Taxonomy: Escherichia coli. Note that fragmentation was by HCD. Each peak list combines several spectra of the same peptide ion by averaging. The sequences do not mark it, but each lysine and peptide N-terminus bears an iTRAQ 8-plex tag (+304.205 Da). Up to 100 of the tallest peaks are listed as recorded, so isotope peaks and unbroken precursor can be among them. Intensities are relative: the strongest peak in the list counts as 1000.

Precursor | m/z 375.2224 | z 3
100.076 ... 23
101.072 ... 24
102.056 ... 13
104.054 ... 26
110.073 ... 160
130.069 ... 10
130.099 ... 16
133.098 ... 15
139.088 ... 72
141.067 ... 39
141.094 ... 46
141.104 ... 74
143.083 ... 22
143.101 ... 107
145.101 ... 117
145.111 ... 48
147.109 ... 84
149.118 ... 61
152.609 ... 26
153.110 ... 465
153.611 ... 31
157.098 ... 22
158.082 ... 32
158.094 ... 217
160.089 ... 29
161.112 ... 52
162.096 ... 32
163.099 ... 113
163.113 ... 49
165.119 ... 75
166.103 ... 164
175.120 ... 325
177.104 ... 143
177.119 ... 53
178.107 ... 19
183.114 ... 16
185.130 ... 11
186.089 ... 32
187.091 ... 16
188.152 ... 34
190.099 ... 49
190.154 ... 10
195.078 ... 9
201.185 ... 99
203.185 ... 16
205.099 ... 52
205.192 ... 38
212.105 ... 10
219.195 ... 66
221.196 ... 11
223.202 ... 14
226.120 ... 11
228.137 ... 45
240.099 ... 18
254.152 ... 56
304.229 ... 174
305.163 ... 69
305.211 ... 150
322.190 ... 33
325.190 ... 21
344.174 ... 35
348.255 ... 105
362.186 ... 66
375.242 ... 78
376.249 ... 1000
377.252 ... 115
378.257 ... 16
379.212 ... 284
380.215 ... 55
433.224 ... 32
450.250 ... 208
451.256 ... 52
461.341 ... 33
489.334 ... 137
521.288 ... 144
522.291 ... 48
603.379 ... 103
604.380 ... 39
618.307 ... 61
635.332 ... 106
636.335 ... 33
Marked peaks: 158.094 is y1-NH3; 175.120 is y1; 305.163 is y2-NH3; 305.211 is whole tag; 322.190 is y2; 348.255 is a1; 362.186 is y3-NH3; 379.212 is y3; 380.215 is y3 isotope; 433.224 is y4-NH3; 450.250 is y4; 451.256 is y4 isotope; 461.341 is a2; 489.334 is b2; 521.288 is y5; 522.291 is y5 isotope; 603.379 is b3; 604.380 is b3 isotope; 618.307 is y6-NH3; 635.332 is y6; 636.335 is y6 isotope
Candidates, best first: {"ALNAAGFR": 0.99}
Chemical formula: C43[13C]7H82N15[15N]O13
Calculated monoisotopic mass: 1122.6452 Da
Source protein: Small ribosomal subunit protein uS11 (rpsK, P0A7R9)
Position in protein: 99-106
Organism: Escherichia coli
Residues the ladder does not order: A1-L2